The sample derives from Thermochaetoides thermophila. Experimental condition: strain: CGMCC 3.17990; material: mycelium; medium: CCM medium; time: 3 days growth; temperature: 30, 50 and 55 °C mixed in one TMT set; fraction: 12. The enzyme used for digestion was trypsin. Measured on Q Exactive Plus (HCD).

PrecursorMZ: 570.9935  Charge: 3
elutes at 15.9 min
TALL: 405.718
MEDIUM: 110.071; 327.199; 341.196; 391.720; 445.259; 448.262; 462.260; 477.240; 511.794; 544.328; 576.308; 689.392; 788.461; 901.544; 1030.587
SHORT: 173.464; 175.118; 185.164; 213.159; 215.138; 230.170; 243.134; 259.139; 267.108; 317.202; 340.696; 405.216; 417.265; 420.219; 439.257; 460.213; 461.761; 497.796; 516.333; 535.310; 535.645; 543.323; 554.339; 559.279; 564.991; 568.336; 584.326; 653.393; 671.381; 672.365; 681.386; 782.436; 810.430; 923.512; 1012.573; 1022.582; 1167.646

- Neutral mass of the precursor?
  1709.959 Da, where the mass equals 3 times (m/z − 1.00728).

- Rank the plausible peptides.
  [+229.1629]-SQVHEIVLVGGSTR
Est. probability: 99%
Competing matches: none close

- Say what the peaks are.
  imm H	110.071
y1	175.118
int IV-CO	185.164
int IV	213.159
int EI-CO	215.138
cleaved tag	230.170
int EI	243.134
y2-NH3	259.139
int HE	267.108
b1	317.202
int LVGG	327.199
b4^2	341.196
b5^2	405.718
a2	417.265
y4	420.219
b2	445.259
y5-NH3	460.213
b6^2	462.260
y5	477.240
b7^2	511.794
a3	516.333
b3	544.328
y6-NH3	559.279
precursor-H2O^3	564.991
b8^2	568.336
y6	576.308
y11^2	584.326
a4	653.393
y7-H2O	671.381
y7-NH3	672.365
b4	681.386
y7	689.392
a5	782.436
y8	788.461
b5	810.430
y9	901.544
b6	923.512
y10-H2O	1012.573
b7	1022.582
y10	1030.587
y11	1167.646

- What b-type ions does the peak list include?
  b1, b2, b3, b4, b5, b6, b7 and b8.

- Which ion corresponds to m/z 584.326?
  The ion at m/z 584.326 is y11^2, corresponding to the last 11 residues (HEIVLVGGSTR), charge 2+.

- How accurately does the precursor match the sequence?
  Theoretical m/z = 570.9949, thus error = -2.4 ppm.

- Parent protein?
  Heat shock protein 70-like protein (CTHT_0007430, G0RYP6, Chaetomium thermophilum), residues 327 to 340.